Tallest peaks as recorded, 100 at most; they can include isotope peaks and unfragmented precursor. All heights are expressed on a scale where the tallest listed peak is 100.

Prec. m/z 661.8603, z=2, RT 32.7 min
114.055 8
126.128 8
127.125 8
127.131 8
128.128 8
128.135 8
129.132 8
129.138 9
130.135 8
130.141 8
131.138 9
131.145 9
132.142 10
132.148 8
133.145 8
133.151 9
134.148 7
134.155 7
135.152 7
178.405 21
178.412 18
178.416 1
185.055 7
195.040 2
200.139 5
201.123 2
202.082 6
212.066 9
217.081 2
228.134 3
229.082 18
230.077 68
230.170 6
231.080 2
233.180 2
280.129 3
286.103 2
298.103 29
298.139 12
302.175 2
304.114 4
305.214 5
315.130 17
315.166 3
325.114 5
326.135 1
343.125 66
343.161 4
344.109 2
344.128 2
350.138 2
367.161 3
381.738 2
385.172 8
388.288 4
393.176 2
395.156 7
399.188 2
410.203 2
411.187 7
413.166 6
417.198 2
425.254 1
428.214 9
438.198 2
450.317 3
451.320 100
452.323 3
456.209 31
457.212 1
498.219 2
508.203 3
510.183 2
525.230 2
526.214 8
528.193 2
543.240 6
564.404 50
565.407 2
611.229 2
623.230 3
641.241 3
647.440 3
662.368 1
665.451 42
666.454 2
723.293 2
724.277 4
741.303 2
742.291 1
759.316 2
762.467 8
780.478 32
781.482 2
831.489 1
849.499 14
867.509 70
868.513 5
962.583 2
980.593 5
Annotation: 451.320 [y1], 564.404 [y2], 665.451 [y3], 780.478 [y4], 867.509 [y5], 980.593 [y6], 114.055 [b1], 229.082 [b2], 343.125 [b3], 456.209 [b4], 543.240 [b5], 759.316 [b7], 647.440 [y3-H2O], 762.467 [y4-H2O], 381.738 [y4-H2O²⁺], 849.499 [y5-H2O], 425.254 [y5-H2O²⁺], 962.583 [y6-H2O], 325.114 [b3-H2O], 438.198 [b4-H2O], 525.230 [b5-H2O], 526.214 [b5-NH3], 641.241 [b6-NH3], 741.303 [b7-H2O], 742.291 [b7-NH3], 315.130 [a3], 428.214 [a4], 200.139 [int. NL-CO], 201.123 [int. LS], 202.082 [int. DN-CO], 217.081 [int. DT], 228.134 [int. NL], 230.077 [int. DN], 286.103 [int. SDT-H2O], 304.114 [int. SDT], 315.166 [int. NLS], 343.161 [int. DNL], 417.198 [int. LSDT], 305.214 [intact tag], 126.128 [reporter], 127.125 [reporter], 127.131 [reporter], 128.128 [reporter], 128.135 [reporter], 129.132 [reporter], 129.138 [reporter], 130.135 [reporter], 130.141 [reporter], 131.138 [reporter], 131.145 [reporter], 132.142 [reporter], 132.148 [reporter], 133.145 [reporter], 133.151 [reporter], 134.148 [reporter], 134.155 [reporter], 135.152 [reporter], 231.080 [int. DN isotope], 344.128 [b3 isotope], 452.323 [y1 isotope], 457.212 [b4 isotope], 565.407 [y2 isotope], 666.454 [y3 isotope], 781.482 [y4 isotope], 868.513 [y5 isotope]
Sequence: [Acetyl]-ADNLSDTLK[TMTpro], 0.99
Precursor mass error: +0.8 ppm
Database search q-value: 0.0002
Measured neutral mass: 1321.706 Da
Residues the ladder does not order: none

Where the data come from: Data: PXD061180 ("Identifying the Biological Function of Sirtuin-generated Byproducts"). In terms of species, the sample is from Homo sapiens. Experimental condition: strain: HCT116; material: cell lysate; extract: soluble fraction after 48-58 °C heat gradient; multiplexed treatments: water control, O-acetyl-ADP-ribose, ADP-ribose, nicotinamide, NAD, AMP (1 mM each). Digestion protease: trypsin. Setup: Orbitrap Fusion Lumos, HCD.